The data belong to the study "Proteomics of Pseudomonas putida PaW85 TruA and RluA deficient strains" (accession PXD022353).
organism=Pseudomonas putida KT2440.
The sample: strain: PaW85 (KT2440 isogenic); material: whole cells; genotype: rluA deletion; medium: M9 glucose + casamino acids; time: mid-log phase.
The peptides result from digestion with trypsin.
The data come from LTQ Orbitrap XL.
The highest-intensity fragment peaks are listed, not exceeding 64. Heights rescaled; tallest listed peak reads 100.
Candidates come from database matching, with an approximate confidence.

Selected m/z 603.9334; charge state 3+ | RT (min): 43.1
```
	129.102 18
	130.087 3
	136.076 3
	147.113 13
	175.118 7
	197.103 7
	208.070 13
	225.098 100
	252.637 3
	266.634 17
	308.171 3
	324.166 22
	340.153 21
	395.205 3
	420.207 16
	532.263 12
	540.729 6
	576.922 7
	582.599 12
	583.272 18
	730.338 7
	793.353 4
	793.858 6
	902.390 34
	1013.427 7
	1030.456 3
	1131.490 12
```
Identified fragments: {"147.113": "y1 +K", "420.207": "y4 +GSE", "583.272": "y5 +Y", "730.338": "y6 +F", "902.390": "y8 +GD", "1030.456": "y9 +Q", "1131.490": "y10 +T", "793.353": "y14²⁺", "225.098": "b2 +SH", "324.166": "b3 +V", "395.205": "b4 +A", "532.263": "b5 +H", "266.634": "b5²⁺", "340.153": "b6²⁺ +M(ox)", "540.729": "b10²⁺", "129.102": "y1-H2O", "130.087": "y1-NH3", "1013.427": "y9-NH3", "197.103": "a2", "582.599": "p-CH4SO³⁺", "308.171": "int(HVA)", "136.076": "imm(Y)", "793.858": "y14²⁺ 13C"}
Potential peptides: {"SHVAHM(ox)TQGDFYGSEK": "99%"}
PTMs: oxidation on M6 | Share of listed intensity explained: 92% | Bond coverage: 11 of 15 | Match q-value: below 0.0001 | Source protein: Isocitrate dehydrogenase [NADP] (idh, Q88FS1) | Residues: 172-187 | Taxon: Pseudomonas putida